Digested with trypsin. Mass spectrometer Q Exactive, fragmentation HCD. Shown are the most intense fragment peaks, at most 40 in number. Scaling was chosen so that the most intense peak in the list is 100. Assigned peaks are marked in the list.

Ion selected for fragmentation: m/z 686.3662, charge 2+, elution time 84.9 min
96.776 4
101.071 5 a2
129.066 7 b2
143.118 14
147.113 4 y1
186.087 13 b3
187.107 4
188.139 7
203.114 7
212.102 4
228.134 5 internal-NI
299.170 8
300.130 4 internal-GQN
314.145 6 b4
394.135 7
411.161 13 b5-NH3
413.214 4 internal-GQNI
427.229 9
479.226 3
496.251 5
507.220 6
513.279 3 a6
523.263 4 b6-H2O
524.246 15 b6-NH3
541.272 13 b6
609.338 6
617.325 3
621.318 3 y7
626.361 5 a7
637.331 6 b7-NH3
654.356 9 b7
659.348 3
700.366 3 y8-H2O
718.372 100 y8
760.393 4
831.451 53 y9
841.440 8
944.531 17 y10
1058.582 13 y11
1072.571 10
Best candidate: GAGQNIIPSSTGAAK, 0.99
Molecular formula: C57H98N18O21; Theoretical neutral mass: 1370.7154 Da; Precursor mass error: +1.8 ppm; Bonds covered: 8 of 14; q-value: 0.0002; Stretches of unproven order: G1-A2, S9-A14